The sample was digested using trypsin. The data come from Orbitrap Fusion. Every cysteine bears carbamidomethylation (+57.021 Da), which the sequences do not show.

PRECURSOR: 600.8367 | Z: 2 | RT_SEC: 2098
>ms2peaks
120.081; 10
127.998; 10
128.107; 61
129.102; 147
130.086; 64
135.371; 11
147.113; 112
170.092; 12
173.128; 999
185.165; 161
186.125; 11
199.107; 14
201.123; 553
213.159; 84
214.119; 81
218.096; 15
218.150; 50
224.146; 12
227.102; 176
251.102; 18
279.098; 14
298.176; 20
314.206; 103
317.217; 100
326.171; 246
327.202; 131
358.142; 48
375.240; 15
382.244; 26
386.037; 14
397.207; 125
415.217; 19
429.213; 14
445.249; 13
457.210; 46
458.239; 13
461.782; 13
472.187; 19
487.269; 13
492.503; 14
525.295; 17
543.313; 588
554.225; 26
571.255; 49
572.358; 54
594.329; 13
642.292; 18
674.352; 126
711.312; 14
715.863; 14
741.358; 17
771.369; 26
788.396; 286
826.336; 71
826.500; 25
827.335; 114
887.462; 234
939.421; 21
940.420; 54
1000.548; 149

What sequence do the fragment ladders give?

With m/z 600.8367 and charge 2+, the precursor has a neutral mass of 1199.659 Da.

Series: y; read from: C-terminus; start: water plus a proton (19.018):
y1 147.113: +128.095 = K
y2 218.150: +71.037 = A
y3 317.217: +99.067 = V
y5 543.313: +226.096 = maybe E + P; order not shown
y6 674.352: +131.039 = M
y7 788.396: +114.044 = N
y8 887.462: +99.066 = V
y9 1000.548: +113.086 = L/I
What remains between the final y ion and the whole peptide (MH+)? 200.12 = maybe L/I + S, or T + V; order not shown

b ladder from the N-terminus, baseline proton = 1.007:
b2 201.123: +200.116 = maybe L/I + S, or T + V; order not shown
b3 314.206: +113.083 = L/I

Combined: <gap 200.116>LVNM<gap 226.096>VAK. These steps give only the mass of each gap. L stands for leucine or isoleucine, which have the same mass.

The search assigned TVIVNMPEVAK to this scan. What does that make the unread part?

200.116 = TV (calculated 200.116)
226.096 = PE (calculated 226.095)
The whole peptide comes to 1199.658 Da, against 1199.659 measured.

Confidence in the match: 0.99
Peak annotations: y1+ 147.113 | y2+ 218.150 | y3+ 317.217 | y5+ 543.313 | y6+ 674.352 | y7+ 788.396 | y8+ 887.462 | y9+ 1000.548 | b2+ 201.123 | b3+ 314.206 | y1-H2O+ 129.102 | y1-NH3+ 130.086 | y7-NH3+ 771.369 | a2+ 173.128 | internal VI-CO 185.165 | internal VN-CO 186.125 | internal PE-CO 199.107 | internal VI 213.159 | internal VN 214.119 | internal PE 227.102 | internal PEV 326.171 | internal IVN 327.202 | internal MPE 358.142 | internal PEVA 397.207 | internal MPEV 457.210 | internal IVNM 458.239 | internal NMPE 472.187